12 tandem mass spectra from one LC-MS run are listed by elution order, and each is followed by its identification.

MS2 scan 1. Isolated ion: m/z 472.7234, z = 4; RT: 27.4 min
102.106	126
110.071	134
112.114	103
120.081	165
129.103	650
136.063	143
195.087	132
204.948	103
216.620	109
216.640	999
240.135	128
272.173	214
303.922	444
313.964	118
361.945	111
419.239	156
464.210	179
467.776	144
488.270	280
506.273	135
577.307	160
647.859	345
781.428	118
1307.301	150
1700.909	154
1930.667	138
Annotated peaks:
| m/z | ion |
|---|---|
| 110.071 | imm. H |
| 120.081 | imm. F |
| 195.087 | b2 |
| 272.173 | y2 |
| 419.239 | y3 |
| 506.273 | y4 |
| 577.307 | y5 |
Candidate peptides: {"GHGKDSESRNENASFPR": 0.90}
Formula: C76H118N28O29 | Calculated monoisotopic mass: 1886.8619 Da

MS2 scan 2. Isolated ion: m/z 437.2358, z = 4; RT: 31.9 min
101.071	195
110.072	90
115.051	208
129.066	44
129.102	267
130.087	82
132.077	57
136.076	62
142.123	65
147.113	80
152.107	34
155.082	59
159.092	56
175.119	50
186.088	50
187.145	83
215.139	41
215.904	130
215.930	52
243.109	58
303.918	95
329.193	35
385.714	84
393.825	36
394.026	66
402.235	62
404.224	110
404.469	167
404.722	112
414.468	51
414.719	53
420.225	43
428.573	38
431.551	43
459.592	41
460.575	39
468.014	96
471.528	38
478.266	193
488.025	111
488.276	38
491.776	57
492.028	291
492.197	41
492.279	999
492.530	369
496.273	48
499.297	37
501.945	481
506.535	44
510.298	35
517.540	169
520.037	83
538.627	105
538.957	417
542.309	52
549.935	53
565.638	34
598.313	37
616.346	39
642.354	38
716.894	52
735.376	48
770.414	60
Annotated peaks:
| m/z | ion |
|---|---|
| 101.071 | imm. Q |
| 110.072 | imm. H |
| 115.051 | b2 |
| 129.102 | y1-H2O |
| 130.087 | y1-NH3 |
| 147.113 | y1 |
| 159.092 | imm. W |
| 243.109 | b3 |
| 385.714 | y7++ |
| 420.225 | y3 |
| 478.266 | y13+++ |
| 501.945 | y14+++ |
| 616.346 | y5 |
| 716.894 | y13++ |
| 770.414 | y7 |
Candidate peptides: {"GGQAGSHRPKPGPVSWK": 0.90}
Formula: C77H120N26O21 | Calculated monoisotopic mass: 1744.9121 Da

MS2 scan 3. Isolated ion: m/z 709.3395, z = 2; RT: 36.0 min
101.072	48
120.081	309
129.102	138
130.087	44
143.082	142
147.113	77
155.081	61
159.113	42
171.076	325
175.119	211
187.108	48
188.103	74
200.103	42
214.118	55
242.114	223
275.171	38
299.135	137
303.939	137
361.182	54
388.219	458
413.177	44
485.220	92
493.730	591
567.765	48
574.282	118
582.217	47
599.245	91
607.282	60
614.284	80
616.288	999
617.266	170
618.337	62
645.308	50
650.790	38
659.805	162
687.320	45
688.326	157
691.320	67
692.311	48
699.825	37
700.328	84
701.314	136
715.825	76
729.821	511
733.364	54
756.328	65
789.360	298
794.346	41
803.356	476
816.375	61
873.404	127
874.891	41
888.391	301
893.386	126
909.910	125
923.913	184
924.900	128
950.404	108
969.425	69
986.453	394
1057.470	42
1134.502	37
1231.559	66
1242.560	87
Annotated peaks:
| m/z | ion |
|---|---|
| 101.072 | imm. Q |
| 159.113 | a2 |
| 175.119 | y1 |
| 187.108 | b2 |
| 242.114 | internal-SPG |
| 567.765 | y9++ |
| 607.282 | y10-H2O++ |
| 616.288 | y10++ |
| 618.337 | y4 |
| 659.805 | y11++ |
| 700.328 | precursor-H2O++ |
| 733.364 | y5 |
Candidate peptides: {"VSPGSQEDWKER": 0.99}
Formula: C60H92N18O22 | Calculated monoisotopic mass: 1416.6634 Da

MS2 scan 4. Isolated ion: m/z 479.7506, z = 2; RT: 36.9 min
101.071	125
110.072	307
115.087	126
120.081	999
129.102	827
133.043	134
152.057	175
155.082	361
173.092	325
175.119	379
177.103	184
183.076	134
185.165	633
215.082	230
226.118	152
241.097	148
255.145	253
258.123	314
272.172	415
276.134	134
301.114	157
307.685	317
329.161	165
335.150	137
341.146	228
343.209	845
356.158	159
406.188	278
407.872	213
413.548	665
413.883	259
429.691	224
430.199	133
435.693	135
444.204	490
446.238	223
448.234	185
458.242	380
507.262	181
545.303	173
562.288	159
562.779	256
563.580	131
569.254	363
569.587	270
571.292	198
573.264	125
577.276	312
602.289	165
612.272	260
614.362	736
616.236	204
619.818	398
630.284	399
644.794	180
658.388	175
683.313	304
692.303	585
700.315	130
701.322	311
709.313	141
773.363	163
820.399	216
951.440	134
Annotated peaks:
| m/z | ion |
|---|---|
| 101.071 | imm. Q |
| 175.119 | y1 |
| 255.145 | y2-NH3 |
| 272.172 | y2 |
| 301.114 | b3 |
| 446.238 | y4 |
| 545.303 | y5 |
| 658.388 | y6 |
Candidate peptides: {"DGQLVSSPR": 0.90}
Formula: C39H67N13O15 | Calculated monoisotopic mass: 957.4880 Da

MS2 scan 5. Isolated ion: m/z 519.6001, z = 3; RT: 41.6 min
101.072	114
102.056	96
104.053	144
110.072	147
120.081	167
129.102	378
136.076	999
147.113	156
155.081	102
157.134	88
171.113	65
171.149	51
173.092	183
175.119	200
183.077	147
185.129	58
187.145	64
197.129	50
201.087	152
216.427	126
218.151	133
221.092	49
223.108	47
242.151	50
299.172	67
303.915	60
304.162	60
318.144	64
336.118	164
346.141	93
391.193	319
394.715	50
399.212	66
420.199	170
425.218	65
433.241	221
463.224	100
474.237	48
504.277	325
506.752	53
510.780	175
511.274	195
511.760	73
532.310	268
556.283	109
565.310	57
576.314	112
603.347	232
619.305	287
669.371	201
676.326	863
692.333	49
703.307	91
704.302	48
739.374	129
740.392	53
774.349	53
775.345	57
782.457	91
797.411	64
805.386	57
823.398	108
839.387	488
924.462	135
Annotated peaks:
| m/z | ion |
|---|---|
| 101.072 | imm. Q |
| 104.053 | imm. M |
| 110.072 | imm. H |
| 129.102 | y1-H2O |
| 147.113 | y1 |
| 218.151 | y2 |
| 433.241 | y4 |
| 532.310 | y5 |
| 565.310 | b5 |
| 603.347 | y6 |
| 692.333 | b7-NH3 |
Candidate peptides: {"SVHQLGSNMAVSQAK": 0.99}
Formula: C64H109N21O22S | Calculated monoisotopic mass: 1555.7777 Da
Further peaks fit a co-eluting peptide: EAYGDLSER, 2+, precursor 520.24. Ions: y1 175.119, b2 201.087, y2 304.162, y3 391.193, y4 504.277, y5 619.305, y6 676.326, y7 839.387

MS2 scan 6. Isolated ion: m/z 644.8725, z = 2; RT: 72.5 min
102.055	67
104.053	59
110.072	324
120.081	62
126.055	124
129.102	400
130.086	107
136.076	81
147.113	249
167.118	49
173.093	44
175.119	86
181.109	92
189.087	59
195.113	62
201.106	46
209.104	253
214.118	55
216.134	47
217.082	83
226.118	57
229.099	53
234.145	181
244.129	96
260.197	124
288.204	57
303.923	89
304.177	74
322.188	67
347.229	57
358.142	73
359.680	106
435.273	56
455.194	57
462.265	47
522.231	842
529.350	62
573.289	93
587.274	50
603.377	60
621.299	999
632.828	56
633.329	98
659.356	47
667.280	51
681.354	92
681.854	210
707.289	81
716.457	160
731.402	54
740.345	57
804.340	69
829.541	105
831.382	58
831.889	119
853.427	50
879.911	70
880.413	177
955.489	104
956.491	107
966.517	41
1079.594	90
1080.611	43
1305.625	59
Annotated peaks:
| m/z | ion |
|---|---|
| 102.055 | imm. E |
| 129.102 | y1-H2O |
| 130.086 | y1-NH3 |
| 147.113 | y1 |
| 189.087 | a2 |
| 217.082 | b2 |
| 260.197 | y2 |
| 573.289 | b5 |
| 603.377 | y5 |
| 716.457 | y6 |
| 829.541 | y7 |
Candidate peptides: {"SEDKILTIEIK": 0.90}
Formula: C57H101N13O20 | Calculated monoisotopic mass: 1287.7286 Da
Further peaks fit a co-eluting peptide: HALIIYDDLSK, 2+, precursor 644.35. Ions: b2 209.104, y2 234.145, b3 322.188, y3 347.229, b4 435.273, y6 740.345, y7 853.427, y8 966.517, y9 1079.594

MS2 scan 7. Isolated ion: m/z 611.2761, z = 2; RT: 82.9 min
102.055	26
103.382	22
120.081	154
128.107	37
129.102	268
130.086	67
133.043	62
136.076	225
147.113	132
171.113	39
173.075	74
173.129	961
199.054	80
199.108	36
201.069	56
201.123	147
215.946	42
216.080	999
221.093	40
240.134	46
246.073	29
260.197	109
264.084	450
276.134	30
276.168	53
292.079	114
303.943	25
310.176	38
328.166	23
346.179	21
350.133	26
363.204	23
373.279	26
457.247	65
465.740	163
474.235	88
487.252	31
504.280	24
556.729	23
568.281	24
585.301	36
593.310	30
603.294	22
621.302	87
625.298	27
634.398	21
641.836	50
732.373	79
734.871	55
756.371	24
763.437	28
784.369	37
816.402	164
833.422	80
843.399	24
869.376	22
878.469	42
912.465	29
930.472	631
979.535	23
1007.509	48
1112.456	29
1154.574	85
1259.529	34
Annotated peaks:
| m/z | ion |
|---|---|
| 120.081 | imm. F |
| 129.102 | y1-H2O |
| 130.086 | y1-NH3 |
| 133.043 | a1 |
| 136.076 | imm. Y |
| 147.113 | y1 |
| 264.084 | a2 |
| 292.079 | b2 |
| 310.176 | y2 |
| 328.166 | internal-PTF-H2O |
| 346.179 | internal-PTF |
| 457.247 | y3 |
| 465.740 | y7++ |
| 474.235 | internal-PTFQ |
| 568.281 | y4-NH3 |
| 585.301 | y4 |
| 621.302 | internal-PTFQF |
| 732.373 | y5 |
| 784.369 | internal-PTFQFY |
| 833.422 | y6 |
| 912.465 | y7-H2O |
| 930.472 | y7 |
Candidate peptides: {"C[Carbamidomethyl]MPTFQFYK": 0.99}
Formula: C57H80N12O14S2 | Calculated monoisotopic mass: 1220.5358 Da
Further peaks fit a co-eluting peptide: SIYGEKFEDENFILK, 3+, precursor 611.31. Ions: b2 201.123, y2 260.197, y3 373.279, y6 763.437, y8 1007.509, y9 1154.574

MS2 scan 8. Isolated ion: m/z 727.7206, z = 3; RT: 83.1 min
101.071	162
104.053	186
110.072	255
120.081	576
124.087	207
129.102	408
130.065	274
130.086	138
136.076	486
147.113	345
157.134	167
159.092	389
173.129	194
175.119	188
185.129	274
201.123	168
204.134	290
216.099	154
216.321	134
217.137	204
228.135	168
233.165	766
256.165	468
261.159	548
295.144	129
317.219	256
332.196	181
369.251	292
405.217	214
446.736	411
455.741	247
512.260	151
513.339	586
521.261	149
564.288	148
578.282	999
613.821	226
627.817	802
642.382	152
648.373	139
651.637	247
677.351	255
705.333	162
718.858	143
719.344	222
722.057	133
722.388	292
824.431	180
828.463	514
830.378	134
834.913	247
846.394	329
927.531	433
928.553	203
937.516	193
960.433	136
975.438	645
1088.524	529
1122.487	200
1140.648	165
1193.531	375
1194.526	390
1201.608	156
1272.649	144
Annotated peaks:
| m/z | ion |
|---|---|
| 104.053 | imm. M |
| 110.072 | imm. H |
| 129.102 | y1-H2O |
| 130.086 | y1-NH3 |
| 147.113 | y1 |
| 159.092 | imm. W |
| 173.129 | internal-VT-CO |
| 201.123 | internal-VT |
| 204.134 | y2 |
| 317.219 | y3 |
| 405.217 | b7++ |
| 446.736 | b8-H2O++ |
| 455.741 | b8++ |
| 512.260 | b9-H2O++ |
| 513.339 | y5 |
| 521.261 | b9++ |
| 578.282 | b10++ |
| 627.817 | b11++ |
| 642.382 | y6 |
| 677.351 | b12++ |
| 722.388 | b6 |
| 828.463 | y7 |
| 834.913 | b14++ |
| 927.531 | y8 |
| 1140.648 | y10 |
Candidate peptides: {"LRDVTHSTMNVVWEPVLGK": 0.99}
Formula: C97H157N27O28S | Calculated monoisotopic mass: 2180.1412 Da

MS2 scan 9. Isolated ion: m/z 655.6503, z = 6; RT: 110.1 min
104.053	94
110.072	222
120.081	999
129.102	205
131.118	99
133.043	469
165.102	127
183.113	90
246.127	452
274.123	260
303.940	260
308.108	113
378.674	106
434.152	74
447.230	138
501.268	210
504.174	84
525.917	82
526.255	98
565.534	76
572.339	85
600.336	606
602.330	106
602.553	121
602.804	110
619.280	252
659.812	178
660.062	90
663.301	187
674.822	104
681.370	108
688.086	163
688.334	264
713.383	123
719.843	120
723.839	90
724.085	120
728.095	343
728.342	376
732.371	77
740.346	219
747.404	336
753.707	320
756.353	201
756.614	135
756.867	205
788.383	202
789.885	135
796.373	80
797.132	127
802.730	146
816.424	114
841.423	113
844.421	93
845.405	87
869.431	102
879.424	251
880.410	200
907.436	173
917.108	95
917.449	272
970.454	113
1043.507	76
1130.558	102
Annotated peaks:
| m/z | ion |
|---|---|
| 104.053 | imm. M |
| 110.072 | imm. H |
| 120.081 | imm. F |
| 133.043 | imm. C(cam) |
| 246.127 | internal-C[Carbamidomethyl]L-CO |
| 274.123 | internal-C[Carbamidomethyl]L |
| 308.108 | internal-FC[Carbamidomethyl] |
| 378.674 | y7++ |
| 434.152 | internal-C[Carbamidomethyl]LC[Carbamidomethyl] |
| 447.230 | y4 |
| 501.268 | b5 |
| 504.174 | internal-C[Carbamidomethyl]LDD |
| 525.917 | y14+++ |
| 526.255 | y14+++ isotope |
| 572.339 | a6 |
| 600.336 | b6 |
| 619.280 | y6 |
| 663.301 | y12++ |
| 719.843 | y13++ |
| 747.404 | b7 |
| 753.707 | y20+++ |
| 756.353 | y7 |
| 788.383 | y14++ |
| 802.730 | y21+++ |
| 869.431 | y8 |
| 879.424 | y23+++ |
| 907.436 | b8 |
| 917.108 | y24+++ |
| 917.449 | y24+++ isotope |
| 970.454 | y25+++ |
Candidate peptides: {"KVDSAVFC[Carbamidomethyl]LC[Carbamidomethyl]LDDFPMKDLVHLSHTMLHGDGTNR": 0.90}
Formula: C169H266N48O52S4 | Calculated monoisotopic mass: 3927.8529 Da

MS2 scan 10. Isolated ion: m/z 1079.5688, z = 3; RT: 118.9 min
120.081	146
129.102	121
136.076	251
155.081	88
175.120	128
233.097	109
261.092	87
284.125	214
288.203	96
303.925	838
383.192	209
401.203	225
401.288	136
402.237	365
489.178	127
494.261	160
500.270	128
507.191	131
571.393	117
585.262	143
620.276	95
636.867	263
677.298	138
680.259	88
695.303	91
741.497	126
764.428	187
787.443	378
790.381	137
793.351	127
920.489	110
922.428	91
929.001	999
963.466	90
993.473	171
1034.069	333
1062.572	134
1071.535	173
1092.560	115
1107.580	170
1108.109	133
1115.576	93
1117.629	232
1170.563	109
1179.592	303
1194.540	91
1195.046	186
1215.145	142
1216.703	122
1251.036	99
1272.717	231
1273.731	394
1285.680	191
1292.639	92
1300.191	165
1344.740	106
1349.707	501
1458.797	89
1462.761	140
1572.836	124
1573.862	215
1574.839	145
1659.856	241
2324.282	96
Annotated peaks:
| m/z | ion |
|---|---|
| 120.081 | imm. F |
| 129.102 | y1-H2O |
| 136.076 | imm. Y |
| 155.081 | internal-PG |
| 233.097 | a2 |
| 261.092 | b2 |
| 284.125 | internal-PGE |
| 402.237 | y4 |
| 494.261 | internal-PIPGE |
| 507.191 | b4-H2O |
| 585.262 | internal-PGEPGF |
| 620.276 | b5-H2O |
| 636.867 | y12++ |
| 677.298 | b6-H2O |
| 695.303 | b6 |
| 764.428 | y7 |
| 787.443 | y15++ |
| 790.381 | b7-H2O |
| 920.489 | y18-NH3++ |
| 929.001 | y18++ |
| 1034.069 | y20++ |
| 1107.580 | y21++ |
| 1170.563 | b10 |
| 1215.145 | y23++ |
| 1272.717 | y12 |
| 1300.191 | y25++ |
| 1458.797 | y14-H2O |
| 1573.862 | y15 |
Candidate peptides: {"EMYTLGITNFPIPGEPGFPLNAIYAKPASK": 0.90}
Formula: C152H230N34O42S | Calculated monoisotopic mass: 3235.6628 Da
Further peaks fit a co-eluting peptide: DLTAVSNNAGVDNFGLGLLLR, 2+, precursor 1080.08. Ions: y1 175.120, y2 288.203, b4 401.203, y3 401.288, b5 500.270, y5 571.393, y7 741.497, y10 1117.629, y11 1216.703, y12 1273.731, y15 1572.836

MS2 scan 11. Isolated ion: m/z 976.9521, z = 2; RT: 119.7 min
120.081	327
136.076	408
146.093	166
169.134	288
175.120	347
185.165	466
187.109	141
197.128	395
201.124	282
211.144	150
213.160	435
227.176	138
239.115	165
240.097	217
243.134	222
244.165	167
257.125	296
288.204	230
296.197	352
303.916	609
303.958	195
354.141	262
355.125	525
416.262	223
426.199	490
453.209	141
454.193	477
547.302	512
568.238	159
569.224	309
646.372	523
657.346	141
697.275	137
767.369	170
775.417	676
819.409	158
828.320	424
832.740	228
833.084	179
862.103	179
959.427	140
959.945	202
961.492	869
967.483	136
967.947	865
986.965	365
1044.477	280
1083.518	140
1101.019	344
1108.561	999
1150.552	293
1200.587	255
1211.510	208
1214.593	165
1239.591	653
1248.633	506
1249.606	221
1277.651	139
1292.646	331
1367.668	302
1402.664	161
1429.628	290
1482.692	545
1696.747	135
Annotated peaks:
| m/z | ion |
|---|---|
| 120.081 | imm. F |
| 175.120 | y1 |
| 239.115 | b2-H2O |
| 240.097 | b2-NH3 |
| 257.125 | b2 |
| 288.204 | y2 |
| 354.141 | b3-H2O |
| 355.125 | b3-NH3 |
| 416.262 | y3 |
| 453.209 | b4-H2O |
| 454.193 | b4-NH3 |
| 547.302 | y4 |
| 568.238 | b5-H2O |
| 569.224 | b5-NH3 |
| 646.372 | y5 |
| 697.275 | b6-NH3 |
| 775.417 | y6 |
| 828.320 | b7-NH3 |
| 961.492 | y7 |
| 967.947 | precursor-H2O++ |
| 1108.561 | y8 |
| 1239.591 | y9 |
| 1367.668 | y10 |
| 1482.692 | y11 |
Candidate peptides: {"QQDVDQMFWEVMQLR": 0.99}
Formula: C85H129N23O26S2 | Calculated monoisotopic mass: 1951.8921 Da

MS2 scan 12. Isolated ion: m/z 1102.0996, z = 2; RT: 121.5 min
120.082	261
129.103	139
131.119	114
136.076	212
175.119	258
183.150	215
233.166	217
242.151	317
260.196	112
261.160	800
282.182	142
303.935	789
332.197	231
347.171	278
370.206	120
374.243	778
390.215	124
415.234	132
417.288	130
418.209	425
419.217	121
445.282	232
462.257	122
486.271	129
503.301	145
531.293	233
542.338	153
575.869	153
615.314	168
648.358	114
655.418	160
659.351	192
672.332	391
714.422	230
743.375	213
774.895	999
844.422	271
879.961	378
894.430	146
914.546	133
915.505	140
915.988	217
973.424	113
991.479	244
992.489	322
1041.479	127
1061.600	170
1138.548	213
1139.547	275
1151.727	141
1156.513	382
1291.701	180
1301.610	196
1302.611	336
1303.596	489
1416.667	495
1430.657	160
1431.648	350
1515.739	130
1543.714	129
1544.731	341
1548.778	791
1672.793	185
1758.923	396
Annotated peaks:
| m/z | ion |
|---|---|
| 120.082 | imm. F |
| 175.119 | y1 |
| 233.166 | a2 |
| 261.160 | b2 |
| 282.182 | internal-LAP |
| 332.197 | internal-FLA |
| 370.206 | internal-QQL |
| 374.243 | b3 |
| 417.288 | a4 |
| 445.282 | b4 |
| 542.338 | b5 |
| 655.418 | b6 |
| 714.422 | y6 |
| 774.895 | y13++ |
| 879.961 | y15++ |
| 914.546 | y8 |
| 1061.600 | y9 |
| 1291.701 | y11 |
| 1548.778 | y13 |
| 1758.923 | y15 |
Candidate peptides: {"LFLAPLPC[Carbamidomethyl]TEFSLGQQLLR": 0.99}
Formula: C102H163N25O27S | Calculated monoisotopic mass: 2202.1871 Da
Further peaks fit a co-eluting peptide: AGFAALQLEYFFTAGPDEVR, 2+, precursor 1101.55. Ions: b4 347.171, b5 418.209, b6 531.293, y5 615.314, b7 659.351, y6 672.332, y8 844.422, y9 991.479, y10 1138.548, y11 1301.610, y12 1430.657

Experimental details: The specimen is from Mus musculus. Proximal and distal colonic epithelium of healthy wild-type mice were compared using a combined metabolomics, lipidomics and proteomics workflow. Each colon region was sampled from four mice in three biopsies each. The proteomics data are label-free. Sample conditions: genotype: wild type; health: healthy. Enzyme used for proteolysis: trypsin. Fragment spectra were generated by HCD and measured on Q Exactive HF-X.